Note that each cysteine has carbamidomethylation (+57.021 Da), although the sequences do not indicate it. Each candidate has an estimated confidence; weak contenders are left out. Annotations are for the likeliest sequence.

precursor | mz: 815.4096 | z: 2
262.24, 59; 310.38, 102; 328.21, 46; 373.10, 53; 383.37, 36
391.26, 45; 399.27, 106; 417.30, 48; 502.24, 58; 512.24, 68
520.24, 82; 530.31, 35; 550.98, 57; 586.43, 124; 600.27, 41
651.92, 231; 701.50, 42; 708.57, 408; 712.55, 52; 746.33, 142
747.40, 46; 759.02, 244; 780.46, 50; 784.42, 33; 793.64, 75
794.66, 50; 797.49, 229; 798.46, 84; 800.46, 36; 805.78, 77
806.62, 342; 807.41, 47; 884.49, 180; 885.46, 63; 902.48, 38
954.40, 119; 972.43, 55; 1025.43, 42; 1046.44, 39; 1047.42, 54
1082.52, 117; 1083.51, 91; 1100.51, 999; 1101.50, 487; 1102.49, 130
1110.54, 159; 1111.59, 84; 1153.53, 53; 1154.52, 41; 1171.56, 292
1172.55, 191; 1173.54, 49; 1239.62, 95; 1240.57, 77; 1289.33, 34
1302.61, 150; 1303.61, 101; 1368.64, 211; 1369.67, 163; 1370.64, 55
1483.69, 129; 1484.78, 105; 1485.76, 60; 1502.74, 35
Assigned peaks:
1100.51 → y9
1101.50 → y9 M+1
708.57 → y12(2+)
806.62 → precursor-18(2+)
1171.56 → y10
759.02 → y13(2+)
651.92 → y11(2+)
1368.64 → b12
1172.55 → y10 M+1
884.49 → b8
1369.67 → b12 M+1
1110.54 → b10
1302.61 → y11
746.33 → y6
1483.69 → b13
586.43 → y10(2+)
1082.52 → y9-18
1484.78 → b13 M+1
1303.61 → y11 M+1
1239.62 → b11
1111.59 → b10 M+1
520.24 → y4
1240.57 → b11 M+1
512.24 → b5-18
262.24 → y2
550.98 → y9(2+)
373.10 → y3-18
1153.53 → y10-18
747.40 → y6 M+1
328.21 → b3
391.26 → y3
902.48 → y7
530.31 → b5
Ranked matches: {"LTIMAPTRPEEEDK": 0.99}
PTMs: none
Theoretical neutral mass: 1628.8080 Da
Precursor mass error: -2.0 ppm
Bond coverage: 11 of 13
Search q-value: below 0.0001
Protein match: Heat shock protein beta-1 (CGI_10017582, K1R1K6)
Protein positions: 228-241
Protein's organism: Magallana gigas
Measured neutral mass: 1628.805 Da
Residues the ladder does not order: P6-T7, P9-E10

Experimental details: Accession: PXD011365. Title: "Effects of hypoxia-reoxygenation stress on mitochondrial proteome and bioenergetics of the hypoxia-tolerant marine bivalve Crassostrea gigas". Taxon: Magallana gigas. Sample details: material: gill mitochondria; extract: phosphoprotein-enriched mitochondrial proteins. Cleavage enzyme: trypsin. Fragment m/z values are accurate only to about 0.5.